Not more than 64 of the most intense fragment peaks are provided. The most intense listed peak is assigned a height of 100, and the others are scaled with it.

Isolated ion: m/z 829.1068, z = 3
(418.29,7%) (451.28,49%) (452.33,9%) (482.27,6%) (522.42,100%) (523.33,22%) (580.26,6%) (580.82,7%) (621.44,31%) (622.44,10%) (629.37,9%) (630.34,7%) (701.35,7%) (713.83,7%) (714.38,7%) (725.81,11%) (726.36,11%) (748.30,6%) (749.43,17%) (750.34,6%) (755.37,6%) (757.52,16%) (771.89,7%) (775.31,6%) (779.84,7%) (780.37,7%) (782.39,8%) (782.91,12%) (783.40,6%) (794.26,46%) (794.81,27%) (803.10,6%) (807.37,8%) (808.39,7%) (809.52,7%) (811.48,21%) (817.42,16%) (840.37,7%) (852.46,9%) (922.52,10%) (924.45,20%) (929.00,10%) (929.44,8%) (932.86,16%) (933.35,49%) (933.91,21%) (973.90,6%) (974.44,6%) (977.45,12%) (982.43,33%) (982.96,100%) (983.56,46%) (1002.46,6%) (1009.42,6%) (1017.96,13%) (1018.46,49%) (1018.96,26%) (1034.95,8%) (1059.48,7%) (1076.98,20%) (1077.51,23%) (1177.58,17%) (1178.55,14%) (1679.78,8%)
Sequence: [+304.2071]-LESDPMSLSGELDWVAK[+304.2071]
Confidence: 99%
Elemental formula: C98[13C]14H179N21[15N]4O35S; Precursor mass error: -3.3 ppm; Cleavages seen: 10 of 16; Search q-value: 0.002; Observed mass: 2484.299 Da
Fragment assignments: b1 = 418.29; y1 = 451.28; y1 iso1 = 452.33; y2 = 522.42; y2 iso1 = 523.33; b8-H2O^2+ = 580.26; y3 = 621.44; y3 iso1 = 622.44; b11^2+ = 725.81; b4 = 749.43; b4 iso1 = 750.34; b12^2+ = 782.39; y4 = 807.37; y12-H2O^2+ = 811.48; y5 = 922.52; b14^2+ = 933.35; b6 = 977.45; b15^2+ = 982.96; b16^2+ = 1018.46; b8 = 1177.58; b8 iso1 = 1178.55

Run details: The sample originates from Streptomyces formicae. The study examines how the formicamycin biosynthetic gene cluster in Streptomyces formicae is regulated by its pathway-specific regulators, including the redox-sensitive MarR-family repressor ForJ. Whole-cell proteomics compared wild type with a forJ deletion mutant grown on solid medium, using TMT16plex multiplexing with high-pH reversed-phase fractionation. Recorded for this sample: material: whole-cell biomass; medium: SFM agar; time: 5 days growth. Proteolysis: trypsin. The instrument in this experiment was Orbitrap Eclipse; ions were fragmented by CID. Expect fragment mass errors of up to 0.5 m/z.